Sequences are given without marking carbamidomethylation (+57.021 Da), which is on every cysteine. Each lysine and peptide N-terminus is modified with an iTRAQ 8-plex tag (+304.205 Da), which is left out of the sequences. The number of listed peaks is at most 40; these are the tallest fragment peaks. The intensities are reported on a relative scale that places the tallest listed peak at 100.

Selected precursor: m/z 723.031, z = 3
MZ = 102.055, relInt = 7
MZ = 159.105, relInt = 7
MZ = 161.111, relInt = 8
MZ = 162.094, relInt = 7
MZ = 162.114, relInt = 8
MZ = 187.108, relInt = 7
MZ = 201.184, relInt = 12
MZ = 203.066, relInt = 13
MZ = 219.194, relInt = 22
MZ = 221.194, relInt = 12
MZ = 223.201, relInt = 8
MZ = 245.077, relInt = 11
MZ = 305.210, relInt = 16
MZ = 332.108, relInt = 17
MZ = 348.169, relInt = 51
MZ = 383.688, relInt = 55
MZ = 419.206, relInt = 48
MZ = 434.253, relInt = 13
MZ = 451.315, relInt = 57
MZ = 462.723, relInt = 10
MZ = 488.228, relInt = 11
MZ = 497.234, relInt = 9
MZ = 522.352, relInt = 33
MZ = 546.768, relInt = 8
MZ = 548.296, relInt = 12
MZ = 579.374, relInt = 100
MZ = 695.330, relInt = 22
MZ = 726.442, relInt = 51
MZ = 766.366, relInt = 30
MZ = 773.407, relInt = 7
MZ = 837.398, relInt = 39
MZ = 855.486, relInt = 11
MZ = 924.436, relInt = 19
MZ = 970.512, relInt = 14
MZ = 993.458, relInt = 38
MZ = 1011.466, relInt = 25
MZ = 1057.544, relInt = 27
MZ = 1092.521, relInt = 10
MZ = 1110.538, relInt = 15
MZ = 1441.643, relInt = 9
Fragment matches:
451.315,y1
522.352,y2
579.374,y3
726.442,y4
855.486,y5
970.512,y6
1057.544,y7
434.253,b1
548.296,b2
695.330,b3
766.366,b4
837.398,b5
924.436,b6
1011.466,b7
1110.538,b8
1441.643,b11
773.407,b5-CH4SO
993.458,b7-H2O
1092.521,b8-H2O
187.108,int(SV)
203.066,int(SD)
245.077,int(DE)
332.108,int(SDE)
102.055,immonium E
305.210,tag ion
Peptide: ENM[Oxidation]AASSVSDEFGAK
Assignment confidence: 0.99
Lower-ranked matches: none
Elemental formula: C77[13C]14H147N23[15N]2O33S
Monoisotopic mass: 2166.0724 Da
Matched intensity: 68%

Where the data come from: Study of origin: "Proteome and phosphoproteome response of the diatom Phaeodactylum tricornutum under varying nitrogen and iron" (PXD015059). Organism(s): Phaeodactylum tricornutum. Conditions of this sample: material: cells. Proteins were subjected to digestion with trypsin. Data acquired on LTQ Orbitrap Velos.